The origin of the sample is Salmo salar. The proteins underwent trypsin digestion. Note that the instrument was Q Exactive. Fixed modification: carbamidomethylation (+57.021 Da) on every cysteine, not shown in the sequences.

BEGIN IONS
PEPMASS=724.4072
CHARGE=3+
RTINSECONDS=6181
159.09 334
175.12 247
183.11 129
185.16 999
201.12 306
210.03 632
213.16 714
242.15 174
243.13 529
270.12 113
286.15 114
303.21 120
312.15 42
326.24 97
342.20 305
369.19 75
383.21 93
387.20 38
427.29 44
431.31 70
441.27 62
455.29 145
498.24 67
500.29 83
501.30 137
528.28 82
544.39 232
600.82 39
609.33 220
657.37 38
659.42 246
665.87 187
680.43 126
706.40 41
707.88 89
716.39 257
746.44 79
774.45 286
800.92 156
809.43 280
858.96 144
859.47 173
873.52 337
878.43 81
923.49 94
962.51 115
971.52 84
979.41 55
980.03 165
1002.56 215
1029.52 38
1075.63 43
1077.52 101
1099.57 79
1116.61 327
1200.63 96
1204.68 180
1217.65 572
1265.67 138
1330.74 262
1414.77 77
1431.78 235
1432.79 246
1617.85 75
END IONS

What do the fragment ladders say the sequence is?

For precursor m/z 724.4072 and charge 3+: neutral mass 2170.200 Da.

Beginning at water plus a proton (19.018), read the y ions from the C-terminus:
y1 175.12: +156.10 = R
y2 303.21: +128.09 = K
y3 431.31: +128.10 = K
y4 544.39: +113.08 = L/I
y5 659.42: +115.03 = D
y6 774.45: +115.03 = D
y7 873.52: +99.07 = V
y8 1002.56: +129.04 = E
y9 1116.61: +114.05 = N
y10 1217.65: +101.04 = T
y11 1330.74: +113.09 = L/I
y12 1431.78: +101.04 = T
y13 1617.85: +186.07 = W
Taking the last y ion from MH+ leaves 553.36 = a stretch that the mass alone does not identify

b series, reading in from the N-terminus, initial value a proton (1.007):
b2 213.16: +212.15 = a gap that could be L/I + V
b3 326.24: +113.08 = L/I
b4 455.29: +129.05 = E

b 455.29 plus y 1617.85 differs from the neutral mass plus two protons by 99.07 = V

From these steps alone: <212.15>LEVWTLTNEVDDLKKR. Read L as L or I.

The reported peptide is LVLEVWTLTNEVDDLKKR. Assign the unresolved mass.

212.15 = LV (calculated 212.152)
The whole peptide comes to 2170.200 Da, against 2170.200 measured.

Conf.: very strong, 99%
Fragment assignments: 175.12 y1 | 303.21 y2 | 431.31 y3 | 544.39 y4 | 659.42 y5 | 774.45 y6 | 873.52 y7 | 1002.56 y8 | 1116.61 y9 | 1217.65 y10 | 609.33 y10²⁺ | 1330.74 y11 | 665.87 y11²⁺ | 1431.78 y12 | 716.39 y12²⁺ | 1617.85 y13 | 809.43 y13²⁺ | 858.96 y14²⁺ | 923.49 y15²⁺ | 980.03 y16²⁺ | 213.16 b2 | 326.24 b3 | 455.29 b4 | 1099.57 y9-NH3 | 1200.63 y10-NH3 | 600.82 y10-NH3²⁺ | 707.88 y12-NH3²⁺ | 800.92 y13-NH3²⁺ | 971.52 y16-NH3²⁺ | 185.16 a2 | 427.29 a4 | 243.13 internal LE | 286.15 internal VW | 342.20 internal VLE | 369.19 internal VWT-H2O | 387.20 internal VWT | 441.27 internal VLEV | 500.29 internal VWTL | 528.28 internal LEVW | 159.09 imm. W | 859.47 y14²⁺ isotope | 1432.79 y12 isotope